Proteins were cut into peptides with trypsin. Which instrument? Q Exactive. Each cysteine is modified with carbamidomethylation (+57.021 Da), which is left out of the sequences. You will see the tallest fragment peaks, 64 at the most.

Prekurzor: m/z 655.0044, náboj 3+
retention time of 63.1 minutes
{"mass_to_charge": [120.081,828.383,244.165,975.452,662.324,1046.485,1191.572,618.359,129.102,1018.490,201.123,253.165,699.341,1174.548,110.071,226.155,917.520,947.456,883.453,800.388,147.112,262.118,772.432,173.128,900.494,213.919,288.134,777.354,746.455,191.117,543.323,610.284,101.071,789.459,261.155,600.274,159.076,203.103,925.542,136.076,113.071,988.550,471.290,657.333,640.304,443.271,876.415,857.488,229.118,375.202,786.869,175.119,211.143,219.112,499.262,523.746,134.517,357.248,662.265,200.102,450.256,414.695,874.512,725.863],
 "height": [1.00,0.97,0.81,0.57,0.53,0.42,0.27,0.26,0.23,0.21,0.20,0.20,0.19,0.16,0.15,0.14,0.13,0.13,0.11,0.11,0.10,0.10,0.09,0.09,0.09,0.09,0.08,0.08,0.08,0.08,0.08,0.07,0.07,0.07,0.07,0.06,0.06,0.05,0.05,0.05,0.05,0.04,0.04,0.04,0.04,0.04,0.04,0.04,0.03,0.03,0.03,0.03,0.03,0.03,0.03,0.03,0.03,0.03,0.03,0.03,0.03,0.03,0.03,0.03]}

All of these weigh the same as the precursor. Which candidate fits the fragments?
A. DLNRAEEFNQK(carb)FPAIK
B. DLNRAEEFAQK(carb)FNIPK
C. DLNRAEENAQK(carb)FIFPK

(B)

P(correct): 0.90
Labelled peaks:
m/z 120.081: immonium F
m/z 828.383: b7
m/z 244.165: y2
m/z 975.452: b8
m/z 1046.485: b9
m/z 618.359: y5
m/z 129.102: y1-H2O
m/z 1018.490: a9
m/z 201.123: a2
m/z 699.341: b6
m/z 1174.548: b10
m/z 226.155: y2-H2O
m/z 917.520: y7
m/z 947.456: a8
m/z 800.388: a7
m/z 147.112: y1
m/z 262.118: internal FN
m/z 772.432: y6-NH3
m/z 900.494: y7-NH3
m/z 191.117: internal FA-CO
m/z 101.071: immonium Q
m/z 789.459: y6
m/z 988.550: y8
m/z 471.290: y4
m/z 229.118: b2
m/z 375.202: internal FNI
m/z 211.143: internal IP
m/z 219.112: internal FA
m/z 499.262: b4
m/z 523.746: b9++
m/z 357.248: y3
m/z 200.102: internal AQ
m/z 414.695: b7++